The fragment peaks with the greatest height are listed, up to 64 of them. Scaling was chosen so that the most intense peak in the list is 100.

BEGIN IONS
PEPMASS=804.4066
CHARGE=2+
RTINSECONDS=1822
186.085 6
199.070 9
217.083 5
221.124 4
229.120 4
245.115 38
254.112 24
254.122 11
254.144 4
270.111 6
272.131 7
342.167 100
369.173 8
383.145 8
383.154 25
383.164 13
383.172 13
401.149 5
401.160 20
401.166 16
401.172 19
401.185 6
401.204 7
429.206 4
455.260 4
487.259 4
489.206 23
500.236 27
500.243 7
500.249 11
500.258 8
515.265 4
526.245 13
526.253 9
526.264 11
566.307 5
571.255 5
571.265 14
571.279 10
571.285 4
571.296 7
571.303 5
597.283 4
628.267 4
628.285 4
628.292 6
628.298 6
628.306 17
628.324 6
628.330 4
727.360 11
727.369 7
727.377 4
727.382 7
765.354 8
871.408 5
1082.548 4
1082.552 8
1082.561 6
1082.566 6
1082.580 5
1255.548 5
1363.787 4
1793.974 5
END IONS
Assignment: (ac)-AASEVAGVVANAPSPPE
Confidence in the match: strong
Chemical formula: C69H110N18O26; Monoisotopic mass: 1606.7839 Da; Precursor error: +9.2 ppm; Cleavages seen: 10 of 16; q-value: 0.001; Taxon: Homo sapiens
Fragment assignments:
245.115 y(2)
342.167 y(3)
429.206 y(4)
526.253 y(5)
597.283 y(6)
401.166 b(4)
500.236 b(5)
571.279 b(6)
628.292 b(7)
727.360 b(8)
1082.548 b(12)
765.354 y(8)-NH3
254.112 b(3)-H2O
383.154 b(4)-H2O
199.070 SE-H2O internal
217.083 SE internal
229.120 EV internal

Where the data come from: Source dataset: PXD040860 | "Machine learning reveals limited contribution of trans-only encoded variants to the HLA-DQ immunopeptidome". Organism of origin: Homo sapiens. Experimental condition: run type: fraction series; strain: IHW09090; material: HLA-homozygous B lymphoblastoid cells; medium: RPMI with 15% fetal bovine serum and sodium pyruvate; extract: HLA-DQ-bound peptides (SPVL3 antibody affinity eluate); fraction: RP-HPLC fraction 22. No protease was added before measurement. Spectrometer: TripleTOF 5600.